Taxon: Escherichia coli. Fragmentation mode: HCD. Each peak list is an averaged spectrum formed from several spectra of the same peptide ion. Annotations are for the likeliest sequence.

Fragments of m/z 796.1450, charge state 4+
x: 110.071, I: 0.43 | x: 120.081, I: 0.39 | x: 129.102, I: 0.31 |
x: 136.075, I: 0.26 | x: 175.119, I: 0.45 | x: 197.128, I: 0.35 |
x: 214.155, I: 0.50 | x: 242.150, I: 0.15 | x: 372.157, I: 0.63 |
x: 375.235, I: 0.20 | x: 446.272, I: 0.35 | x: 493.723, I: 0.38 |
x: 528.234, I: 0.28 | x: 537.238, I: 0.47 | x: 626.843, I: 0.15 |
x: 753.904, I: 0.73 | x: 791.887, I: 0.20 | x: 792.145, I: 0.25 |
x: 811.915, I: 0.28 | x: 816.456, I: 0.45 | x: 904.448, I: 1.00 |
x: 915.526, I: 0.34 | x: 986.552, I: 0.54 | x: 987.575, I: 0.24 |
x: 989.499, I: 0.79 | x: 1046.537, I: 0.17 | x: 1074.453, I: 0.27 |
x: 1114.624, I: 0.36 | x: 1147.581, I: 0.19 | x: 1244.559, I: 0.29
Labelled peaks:
175.119: y1 +R
375.235: y3 +SL
446.272: y4 +A
816.456: y7 +EQL
915.526: y8 +V
1114.624: y10 +QA
753.904: y14²⁺
904.448: y17²⁺ +GED
989.499: y19²⁺ +GL
242.150: b2 +QI
372.157: b3-NH3
493.723: b8-H2O²⁺
1074.453: b9-NH3
537.238: b9-H2O²⁺
1244.559: b11-NH3
214.155: a2
791.887: parent-NH3⁴⁺
110.071: imm. H
136.075: imm. Y
792.145: parent-NH3⁴⁺+i
Call: QIM[+15.9949]VYTHDSIGLGEDGPTHQAVEQLASLR - highly likely, 90%
Modifications: oxidation on M3
Calculated monoisotopic mass: 3180.5510 Da
Share of listed intensity explained: 75%
Organism: Escherichia coli
Residues whose order the peaks leave open: Q1-I2, M3-I10, G11-L12, G13-D15, G16-H19, Q20-A21, E23-L25, S27-L28